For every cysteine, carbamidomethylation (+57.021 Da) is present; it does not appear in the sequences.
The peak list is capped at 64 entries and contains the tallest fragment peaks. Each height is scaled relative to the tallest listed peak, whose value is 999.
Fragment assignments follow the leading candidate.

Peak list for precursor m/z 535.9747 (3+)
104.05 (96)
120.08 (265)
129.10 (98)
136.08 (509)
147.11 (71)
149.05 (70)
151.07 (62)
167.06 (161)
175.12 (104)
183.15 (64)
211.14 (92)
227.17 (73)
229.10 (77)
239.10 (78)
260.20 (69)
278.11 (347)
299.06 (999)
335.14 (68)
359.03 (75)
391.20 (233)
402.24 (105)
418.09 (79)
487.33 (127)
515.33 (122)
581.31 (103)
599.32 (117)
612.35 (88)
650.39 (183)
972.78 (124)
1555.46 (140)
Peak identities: 147.11: y1, 260.20: y2, 487.33: y4, 650.39: y5, 229.10: b2, 599.32: b6, 129.10: y1-H2O, 581.31: b6-H2O, 391.20: internal-IYN, 104.05: imm M, 120.08: imm F, 136.08: imm Y
Rank 1: MPLVGTPFIYNLIK
Posterior probability: 90%
Competing matches: none close
PTMs: none
Formula: C78H124N16O18S
Share of listed intensity explained: 41%
Cleavages seen: 6 of 13
Source protein: DUF2147 domain-containing protein (TPE_1816, S5ZVH4)
Location: 96-109
Observed mass: 1604.902 Da

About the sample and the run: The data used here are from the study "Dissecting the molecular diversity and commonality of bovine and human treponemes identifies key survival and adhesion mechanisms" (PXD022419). The digesting enzyme was trypsin. MS used: Q Exactive.